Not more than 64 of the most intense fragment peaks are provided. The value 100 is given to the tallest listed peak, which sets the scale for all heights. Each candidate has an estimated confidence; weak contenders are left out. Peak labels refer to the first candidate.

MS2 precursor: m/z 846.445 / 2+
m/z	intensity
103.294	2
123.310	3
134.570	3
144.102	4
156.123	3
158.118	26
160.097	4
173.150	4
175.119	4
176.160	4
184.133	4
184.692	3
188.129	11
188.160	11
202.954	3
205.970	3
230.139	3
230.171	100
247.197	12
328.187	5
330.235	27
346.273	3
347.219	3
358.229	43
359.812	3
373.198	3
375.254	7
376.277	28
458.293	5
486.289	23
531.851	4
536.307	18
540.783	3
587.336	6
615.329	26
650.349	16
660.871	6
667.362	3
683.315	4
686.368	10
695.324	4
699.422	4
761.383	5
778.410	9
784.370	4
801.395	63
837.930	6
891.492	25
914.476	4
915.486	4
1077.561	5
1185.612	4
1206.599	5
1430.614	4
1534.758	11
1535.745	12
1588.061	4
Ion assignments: cleaved tag at 230.171; a1 at 330.235; b1 at 358.229; y1 at 376.277; a2 at 458.293; b2 at 486.289; y2 at 536.307; a3 at 587.336; b3 at 615.329; y3 at 650.349; b4 at 686.368; y4-NH3 at 761.383; y4 at 778.410; b5-NH3 at 784.370; b5 at 801.395; parent-NH3 2+ at 837.930; y5 at 891.492; b6 at 914.476; b6 isotope at 915.486; y7 at 1077.561; y8 at 1206.599
Plausible peptides:
- [+229.1629]-QQEADIQNC[+57.0215]K[+229.1629] [firm, 99%]
Calculated monoisotopic mass: 1690.8714 Da
Matched intensity: 69%
Backbone bonds with an ion: 9 of 9
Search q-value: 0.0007
From protein: Golgb1 protein (Golgb1, B2RWW2)
Species: Mus musculus
Observed mass: 1690.875 Da

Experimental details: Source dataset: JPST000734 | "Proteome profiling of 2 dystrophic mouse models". Source species: Mus musculus. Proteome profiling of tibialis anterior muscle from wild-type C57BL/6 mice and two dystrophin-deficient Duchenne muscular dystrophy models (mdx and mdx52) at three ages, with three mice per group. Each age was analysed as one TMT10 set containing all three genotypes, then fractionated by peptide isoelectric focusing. Experimental condition: strain: C57BL/6 background; material: tibialis anterior muscle; health: mixed: healthy and Duchenne muscular dystrophy models; time: 16 weeks of age; multiplexed genotypes: wild type, mdx, mdx52 (3 mice each); fraction: IEF fraction 40. The digest was prepared with trypsin. Which instrument and fragmentation? Q Exactive and HCD.